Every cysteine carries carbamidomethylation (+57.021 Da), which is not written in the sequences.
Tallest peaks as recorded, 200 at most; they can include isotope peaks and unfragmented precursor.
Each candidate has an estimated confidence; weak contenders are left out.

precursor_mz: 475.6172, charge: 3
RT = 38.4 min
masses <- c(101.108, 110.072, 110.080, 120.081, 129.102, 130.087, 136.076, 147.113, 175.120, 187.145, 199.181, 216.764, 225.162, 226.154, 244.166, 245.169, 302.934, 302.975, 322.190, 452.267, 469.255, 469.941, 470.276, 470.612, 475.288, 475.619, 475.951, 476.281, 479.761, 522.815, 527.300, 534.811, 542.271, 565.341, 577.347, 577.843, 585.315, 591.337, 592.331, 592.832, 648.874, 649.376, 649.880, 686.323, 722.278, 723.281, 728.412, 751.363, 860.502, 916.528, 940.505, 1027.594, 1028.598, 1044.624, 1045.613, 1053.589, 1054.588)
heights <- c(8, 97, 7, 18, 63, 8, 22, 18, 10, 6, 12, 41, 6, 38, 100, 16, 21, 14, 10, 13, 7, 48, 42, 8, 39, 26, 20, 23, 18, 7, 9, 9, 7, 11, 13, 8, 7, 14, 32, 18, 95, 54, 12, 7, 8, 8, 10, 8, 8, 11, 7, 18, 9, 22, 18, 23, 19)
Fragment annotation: y2 244.166 | H immonium 110.072 | y11^2 648.874 | y1-H2O 129.102 | y11^2+i 649.376 | prec-NH3^3 469.941 | prec-NH3^3+i 470.276 | y2-H2O 226.154 | y10^2 592.331 | prec^3 475.619 | prec^3+2i 476.281 | b9 1044.624 | Y immonium 136.076 | prec^3+i 475.951 | y1 147.113 | b9-NH3 1027.594 | y10^2+i 592.832 | y2+i 245.169 | b10^2 591.337 | y4 452.267 | y11^2+2i 649.880 | y5 565.341 | internal-IAH 322.190 | y6 728.412 | y9^2 534.811 | b9-NH3+i 1028.598 | y1-NH3 130.087 | a1 101.108 | b7 860.502 | prec-NH3^3+2i 470.612 | b9^2 522.815 | b2-NH3 225.162
Candidate: KLDRLAYIAHPK, 0.99
PTMs: none
Intensity explained: 72%
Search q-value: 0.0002
Source protein: Large ribosomal subunit protein eL29 (RPL29, P47914)
Residues: 92-103
Protein's organism: Homo sapiens
Measured neutral mass: 1423.830 Da

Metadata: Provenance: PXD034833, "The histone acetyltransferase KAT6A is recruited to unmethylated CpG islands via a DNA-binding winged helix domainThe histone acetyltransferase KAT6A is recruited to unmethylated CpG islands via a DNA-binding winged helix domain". The biological material was derived from Homo sapiens. Recorded for this sample: strain: HEK293; material: cells; extract: FLAG immunoprecipitation. The proteins underwent trypsin digestion. How were the spectra acquired? On Q Exactive HF, using HCD.